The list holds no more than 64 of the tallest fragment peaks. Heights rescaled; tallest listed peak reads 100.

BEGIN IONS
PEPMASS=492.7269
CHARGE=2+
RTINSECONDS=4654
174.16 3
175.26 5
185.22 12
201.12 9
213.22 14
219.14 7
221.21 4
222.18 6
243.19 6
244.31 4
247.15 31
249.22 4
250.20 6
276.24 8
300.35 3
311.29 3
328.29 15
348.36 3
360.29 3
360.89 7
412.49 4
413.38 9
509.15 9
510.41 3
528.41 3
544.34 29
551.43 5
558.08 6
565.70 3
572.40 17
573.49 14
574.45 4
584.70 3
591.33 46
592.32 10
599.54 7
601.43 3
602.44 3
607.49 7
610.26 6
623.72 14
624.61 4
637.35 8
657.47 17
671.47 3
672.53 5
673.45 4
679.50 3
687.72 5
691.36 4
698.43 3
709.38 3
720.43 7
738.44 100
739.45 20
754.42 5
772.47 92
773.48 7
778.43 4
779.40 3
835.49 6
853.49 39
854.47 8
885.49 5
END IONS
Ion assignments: 175.26 -> y1 | 219.14 -> a2 | 247.15 -> b2 | 276.24 -> y2 | 509.15 -> b4 | 591.33 -> y5 | 592.32 -> y5 isotope | 610.26 -> b5 | 691.36 -> b6-18 | 709.38 -> b6 | 720.43 -> y6-18 | 738.44 -> y6 | 739.45 -> y6 isotope | 835.49 -> y7-18 | 853.49 -> y7 | 854.47 -> y7 isotope
Possible sequences:
1. MDFDTVTR [99%]
Modifications: none
Chemical formula: C41H65N11O15S
Precursor error: +1.0 ppm
Explained intensity: 43%
Cleavages seen: 7 of 7
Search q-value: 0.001
From protein: Iron-sulfur cluster assembly accessory protein (B9G79_12785, A0A1Z3NA79)
Residues: 43-50
Organism: Bdellovibrio bacteriovorus
Precursor neutral mass: 983.439 Da
Order not shown by the fragments: none

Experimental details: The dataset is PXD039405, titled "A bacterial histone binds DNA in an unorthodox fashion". Conditions of this sample: organism: Bdellovibrio bacteriovorus; material: cells; extract: sucrose gradient top fraction (soluble cytosolic proteins); method: LTQ Orbitrap Velos, CID, 120 min stepped gradient. The protein sample was treated with trypsin for digestion. Peptides were fragmented with CID. Fragment m/z values are accurate only to about 0.5.